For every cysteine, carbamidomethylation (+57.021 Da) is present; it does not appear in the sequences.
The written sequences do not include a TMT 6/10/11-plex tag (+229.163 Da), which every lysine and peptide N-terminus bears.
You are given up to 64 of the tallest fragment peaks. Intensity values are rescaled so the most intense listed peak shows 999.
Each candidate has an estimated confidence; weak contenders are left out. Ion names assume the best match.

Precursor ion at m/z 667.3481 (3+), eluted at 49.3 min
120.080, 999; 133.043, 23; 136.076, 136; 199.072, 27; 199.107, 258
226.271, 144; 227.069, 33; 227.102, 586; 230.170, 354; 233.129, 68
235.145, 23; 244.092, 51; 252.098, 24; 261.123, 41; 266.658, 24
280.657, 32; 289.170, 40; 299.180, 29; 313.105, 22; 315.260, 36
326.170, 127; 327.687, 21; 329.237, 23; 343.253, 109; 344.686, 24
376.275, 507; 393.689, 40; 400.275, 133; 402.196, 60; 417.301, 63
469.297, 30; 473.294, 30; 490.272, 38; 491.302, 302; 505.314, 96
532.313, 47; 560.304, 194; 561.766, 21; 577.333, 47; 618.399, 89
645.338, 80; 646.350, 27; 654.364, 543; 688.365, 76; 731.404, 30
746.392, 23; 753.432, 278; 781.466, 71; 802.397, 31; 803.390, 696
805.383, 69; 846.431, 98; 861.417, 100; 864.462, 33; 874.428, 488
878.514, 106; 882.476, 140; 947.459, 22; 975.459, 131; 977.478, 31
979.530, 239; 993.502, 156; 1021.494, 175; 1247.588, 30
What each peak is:
m/z 120.080: F immonium
m/z 803.390: b5
m/z 227.102: int. PE
m/z 654.364: y3
m/z 376.275: y1
m/z 874.428: b6
m/z 230.170: whole tag
m/z 491.302: y2
m/z 753.432: y4
m/z 199.107: int. PE-CO
m/z 979.530: y6
m/z 560.304: b3
m/z 1021.494: b7
m/z 993.502: a7
m/z 882.476: y5
m/z 136.076: Y immonium
m/z 400.275: b2
m/z 326.170: int. PEV
m/z 343.253: b1
m/z 846.431: a6
m/z 688.365: b4
m/z 244.092: int. QD
m/z 532.313: a3
m/z 490.272: y6 2+
m/z 315.260: a1
m/z 864.462: y5-H2O
m/z 1247.588: b9
m/z 473.294: y2-H2O
m/z 133.043: C(cam) immonium
m/z 327.687: y3 2+
Best hit: LGCQDAFPEVYDK
Estimated confidence: fairly confident
Theoretical neutral mass: 1999.0127 Da; Mass error: +4.9 ppm; Matched intensity: 80%

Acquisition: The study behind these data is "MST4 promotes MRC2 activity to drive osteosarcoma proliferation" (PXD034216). In terms of species, the sample is from Homo sapiens. The sample: strain: SaOS-2; material: osteosarcoma cells; tmt mix: MST4 overexpression and empty vector control, three replicates each. Peptides were produced with trypsin as the protease. Setup: Orbitrap Fusion, HCD.